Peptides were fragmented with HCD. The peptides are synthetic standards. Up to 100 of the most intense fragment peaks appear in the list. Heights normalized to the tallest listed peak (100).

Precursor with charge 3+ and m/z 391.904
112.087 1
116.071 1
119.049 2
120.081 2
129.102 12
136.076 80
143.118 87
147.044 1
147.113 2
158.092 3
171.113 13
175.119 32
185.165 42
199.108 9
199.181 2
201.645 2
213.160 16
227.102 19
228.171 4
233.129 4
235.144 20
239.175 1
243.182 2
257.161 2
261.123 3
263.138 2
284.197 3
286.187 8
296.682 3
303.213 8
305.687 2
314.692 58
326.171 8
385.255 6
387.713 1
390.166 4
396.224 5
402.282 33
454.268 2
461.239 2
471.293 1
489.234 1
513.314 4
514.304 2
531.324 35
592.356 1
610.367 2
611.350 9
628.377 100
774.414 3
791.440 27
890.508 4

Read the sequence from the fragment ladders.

Charge 3+ and m/z 391.904 put the neutral mass of the precursor at 1172.690 Da.

y ladder as read from the C-terminus, with water plus a proton (19.018) as the base:
y1 175.119: +156.101 = R
y2 303.213: +128.094 = K
y3 402.282: +99.069 = V
y4 531.324: +129.042 = E
y5 628.377: +97.053 = P
y6 791.440: +163.063 = Y
y7 890.508: +99.068 = V
End of the y ladder to MH+: 283.19 = residues not identified by this step

b ladder as read from the N-terminus, with a proton (1.007) as the base:
b2 171.113: +170.106 = perhaps A + V, or G + L/I (order unknown)
b3 284.197: +113.084 = L/I

What the steps support is [170.106]LVYPEVKR; they leave the rest open. Mass does not tell L from I, so L stands for either.

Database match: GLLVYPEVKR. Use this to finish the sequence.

The gap of 170.106 is GL, calculated 170.106.
Calculated mass 1172.692 Da; observed 1172.690 Da.

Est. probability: 99%
Peak annotations: [(628.377, "y5"), (143.118, "a2"), (136.076, "imm(Y)"), (314.692, "y5++"), (185.165, "int. LV-CO"), (531.324, "y4"), (402.282, "y3"), (175.119, "y1"), (791.440, "y6"), (235.144, "int. VY-CO"), (227.102, "int. PE"), (213.160, "int. LV"), (171.113, "b2"), (611.350, "y5-NH3"), (199.108, "int. PE-CO"), (303.213, "y2"), (326.171, "int. PEV"), (286.187, "y2-NH3"), (385.255, "y3-NH3"), (396.224, "y6++"), (890.508, "y7"), (228.171, "int. VK"), (513.314, "y4-H2O"), (390.166, "int. YPE"), (233.129, "int. YP-CO"), (774.414, "y6-NH3"), (261.123, "int. YP"), (284.197, "b3"), (158.092, "y1-NH3"), (257.161, "y4-H2O++"), (454.268, "int. PEVK"), (263.138, "int. VY"), (610.367, "y5-H2O"), (201.645, "y3++"), (305.687, "y5-H2O++"), (489.234, "int. VYPE"), (112.087, "imm(R-NH3)"), (387.713, "y6-NH3++")]